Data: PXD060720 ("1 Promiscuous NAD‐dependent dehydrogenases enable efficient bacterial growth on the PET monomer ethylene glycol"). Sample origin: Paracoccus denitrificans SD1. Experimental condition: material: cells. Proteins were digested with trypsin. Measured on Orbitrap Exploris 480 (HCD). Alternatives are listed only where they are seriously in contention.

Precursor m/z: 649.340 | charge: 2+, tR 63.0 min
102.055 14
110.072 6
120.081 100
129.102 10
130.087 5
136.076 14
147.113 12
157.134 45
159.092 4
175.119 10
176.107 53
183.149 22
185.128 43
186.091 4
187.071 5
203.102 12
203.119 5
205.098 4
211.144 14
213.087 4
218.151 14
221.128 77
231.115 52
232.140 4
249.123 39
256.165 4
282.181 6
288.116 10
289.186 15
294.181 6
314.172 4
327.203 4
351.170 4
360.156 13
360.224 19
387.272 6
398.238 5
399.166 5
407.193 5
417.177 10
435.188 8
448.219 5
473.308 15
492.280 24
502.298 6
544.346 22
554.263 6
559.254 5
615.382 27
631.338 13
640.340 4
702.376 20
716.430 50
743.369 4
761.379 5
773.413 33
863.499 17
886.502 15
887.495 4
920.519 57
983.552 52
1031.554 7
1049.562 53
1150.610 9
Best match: FTEGFTAALAAAK (0.99)
Modified residues: none | Molecular formula: C60H92N14O18 | Monoisotopic mass: 1296.6714 Da | Explained intensity: 58% | Bond coverage: 12 of 12 | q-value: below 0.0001 | Stretches of unproven order: none
Identified fragments: imm E = 102.055 | imm F = 120.081 | y1-H2O+ = 129.102 | y1-NH3+ = 130.087 | y1+ = 147.113 | internal-EG = 187.071 | internal-GF = 205.098 | y2+ = 218.151 | a2+ = 221.128 | b2-H2O+ = 231.115 | b2+ = 249.123 | internal-AAL = 256.165 | y3+ = 289.186 | internal-AALA = 327.203 | b3-H2O+ = 360.156 | y4+ = 360.224 | a4+ = 407.193 | b4-H2O+ = 417.177 | b4+ = 435.188 | y5+ = 473.308 | y6+ = 544.346 | y7+ = 615.382 | p-H2O++ = 640.340 | y8+ = 716.430 | y9+ = 863.499 | y10+ = 920.519 | y11-H2O+ = 1031.554 | y11+ = 1049.562 | y12+ = 1150.610
Likely also present: ALEPLAAEDIVR (2+), giving y1+ = 175.119 | b2+ = 185.128 | b3+ = 314.172 | y3+ = 387.272 | y4+ = 502.298 | y5+ = 631.338 | y6+ = 702.376 | y7+ = 773.413 | y8+ = 886.502 | y9+ = 983.552